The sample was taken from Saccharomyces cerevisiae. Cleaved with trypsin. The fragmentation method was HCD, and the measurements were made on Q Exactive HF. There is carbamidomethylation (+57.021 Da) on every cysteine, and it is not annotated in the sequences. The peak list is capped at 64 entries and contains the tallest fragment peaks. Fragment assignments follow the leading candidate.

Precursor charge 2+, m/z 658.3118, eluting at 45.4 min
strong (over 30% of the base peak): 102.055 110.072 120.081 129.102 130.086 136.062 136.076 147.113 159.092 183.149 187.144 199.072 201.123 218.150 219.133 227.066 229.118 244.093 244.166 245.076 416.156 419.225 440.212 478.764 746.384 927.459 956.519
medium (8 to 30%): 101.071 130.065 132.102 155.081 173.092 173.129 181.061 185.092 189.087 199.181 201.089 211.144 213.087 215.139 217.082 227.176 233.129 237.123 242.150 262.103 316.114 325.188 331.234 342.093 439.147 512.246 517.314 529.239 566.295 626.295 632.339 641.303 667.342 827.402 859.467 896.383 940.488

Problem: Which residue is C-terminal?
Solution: Lysine, symbol K.

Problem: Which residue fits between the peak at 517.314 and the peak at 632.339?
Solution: A gap of 115.025 fits aspartate (D), residue mass 115.027.

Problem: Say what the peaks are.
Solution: [(102.055, "a1+"), (129.102, "y1-H2O+"), (130.086, "y1-NH3+"), (147.113, "y1+"), (159.092, "imm W"), (201.123, "y2-NH3+"), (217.082, "a2+"), (218.150, "y2+"), (227.066, "b2-H2O+"), (245.076, "b2+"), (325.188, "internal PIN"), (331.234, "y3+"), (342.093, "b3-H2O+"), (416.156, "internal NDW"), (439.147, "b4-H2O+"), (440.212, "internal DPIN"), (478.764, "y8++"), (517.314, "y4+"), (529.239, "internal INDW"), (626.295, "internal PINDW"), (632.339, "y5+"), (746.384, "y6+"), (859.467, "y7+"), (956.519, "y8+")]

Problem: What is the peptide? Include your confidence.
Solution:
1. EDDPINDWIAK (prob. 99%)

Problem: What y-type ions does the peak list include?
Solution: y1, y2, y3, y4, y5, y6, y7 and y8.

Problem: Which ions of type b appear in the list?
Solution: b2.

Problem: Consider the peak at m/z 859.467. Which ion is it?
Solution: The annotation at m/z 859.467 is y7+, which stands for the last 7 residues (INDWIAK), charge 1+.

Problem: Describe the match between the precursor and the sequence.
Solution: The m/z should be 658.3119 in theory, so the error is -0.1 ppm.